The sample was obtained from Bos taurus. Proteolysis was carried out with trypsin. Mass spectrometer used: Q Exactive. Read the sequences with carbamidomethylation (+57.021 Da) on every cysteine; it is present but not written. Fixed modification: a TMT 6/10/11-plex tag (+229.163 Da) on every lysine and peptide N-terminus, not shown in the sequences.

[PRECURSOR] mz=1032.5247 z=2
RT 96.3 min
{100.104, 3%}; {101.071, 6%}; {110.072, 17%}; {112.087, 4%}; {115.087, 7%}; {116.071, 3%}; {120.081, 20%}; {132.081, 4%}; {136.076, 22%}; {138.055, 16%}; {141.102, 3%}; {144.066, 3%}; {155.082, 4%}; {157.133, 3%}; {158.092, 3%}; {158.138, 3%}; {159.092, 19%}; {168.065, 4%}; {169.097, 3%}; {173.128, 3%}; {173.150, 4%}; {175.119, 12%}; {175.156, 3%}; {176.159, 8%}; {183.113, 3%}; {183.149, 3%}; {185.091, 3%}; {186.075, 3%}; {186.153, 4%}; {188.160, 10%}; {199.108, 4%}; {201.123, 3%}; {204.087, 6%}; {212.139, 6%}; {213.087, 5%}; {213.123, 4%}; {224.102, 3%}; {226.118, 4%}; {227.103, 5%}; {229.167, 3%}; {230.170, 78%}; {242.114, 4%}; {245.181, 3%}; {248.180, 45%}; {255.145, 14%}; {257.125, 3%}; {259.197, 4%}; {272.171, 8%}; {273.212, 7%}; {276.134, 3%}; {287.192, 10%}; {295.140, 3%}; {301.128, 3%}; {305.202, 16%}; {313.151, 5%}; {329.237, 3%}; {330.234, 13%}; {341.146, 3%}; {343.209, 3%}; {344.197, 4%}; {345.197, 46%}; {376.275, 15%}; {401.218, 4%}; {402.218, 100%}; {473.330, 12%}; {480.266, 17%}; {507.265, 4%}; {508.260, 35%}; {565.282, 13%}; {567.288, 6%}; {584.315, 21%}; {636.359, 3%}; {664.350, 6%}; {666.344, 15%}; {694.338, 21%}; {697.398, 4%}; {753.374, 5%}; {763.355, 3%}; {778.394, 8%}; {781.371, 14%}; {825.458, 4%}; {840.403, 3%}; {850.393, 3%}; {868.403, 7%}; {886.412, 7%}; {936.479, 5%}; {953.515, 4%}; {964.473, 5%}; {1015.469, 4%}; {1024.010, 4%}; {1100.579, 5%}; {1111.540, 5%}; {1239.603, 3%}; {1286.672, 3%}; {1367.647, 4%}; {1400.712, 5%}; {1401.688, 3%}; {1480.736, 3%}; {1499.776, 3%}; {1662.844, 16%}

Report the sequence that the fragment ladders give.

In neutral form, the 2+ precursor at m/z 1032.5247 has a mass of 2063.035 Da.

The y ladder begins at 19.018 (water plus a proton) and is read from the C-terminus:
y1 175.119: +156.101 = R
y2 272.171: +97.052 = P
y3 343.209: +71.038 = A
y 584.315: +241.106 = an unread stretch
y 697.398: +113.083 = L/I
y 825.458: +128.060 = Q
y 953.515: +128.057 = Q
y 1100.579: +147.064 = F
y 1286.672: +186.093 = W
y 1400.712: +114.040 = N
y 1499.776: +99.064 = V
y 1662.844: +163.068 = Y
Step from the last y ion to MH+: 401.20 = a gap that could be D + G, after taking off the terminal +229.16

b ions, from the N-terminus, starting at a proton (1.007):
b1 287.192: +286.185 = G with the terminal +229.16
b2 402.218: +115.026 = tentatively D
b3 565.282: +163.064 = Y
b4 664.350: +99.068 = V
b5 778.394: +114.044 = N
b6 964.473: +186.079 = W
b7 1111.540: +147.067 = F
b8 1239.603: +128.063 = Q
b9 1367.647: +128.044 = Q
b10 1480.736: +113.089 = L/I

These steps get as far as G[gap 115.026]YVNWFQQL[gap 241.106]APR, leaving the gaps open. Any L could be I.

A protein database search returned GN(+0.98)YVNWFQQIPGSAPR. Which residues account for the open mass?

N(+0.98) accounts for the 115.026 gap (calc. 115.027).
PGS accounts for the 241.106 gap (calc. 241.106).
Its calculated mass is 2063.043 Da, and the precursor gives 2063.035.

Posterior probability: 0.99
What each peak is:
y1	175.12
y2	272.17
y3	343.21
y6	584.32
y7	697.40
y8	825.46
y9	953.52
y10	1100.58
y11	1286.67
y12	1400.71
y13	1499.78
y14	1662.84
b1	287.19
b2	402.22
b3	565.28
b4	664.35
b5	778.39
b6	964.47
b7	1111.54
b8	1239.60
b9	1367.65
b10	1480.74
y1-NH3	158.09
y2-NH3	255.15
y6-NH3	567.29
a1	259.20
a4	636.36
a6	936.48
parent-NH3++	1024.01
internal PGS-H2O	224.10
internal PGS	242.11
internal PGSA	313.15
Imm-Q	101.07
Imm-R-NH3	112.09
Imm-F	120.08
Imm-Y	136.08
Imm-W	159.09
tag ion	230.17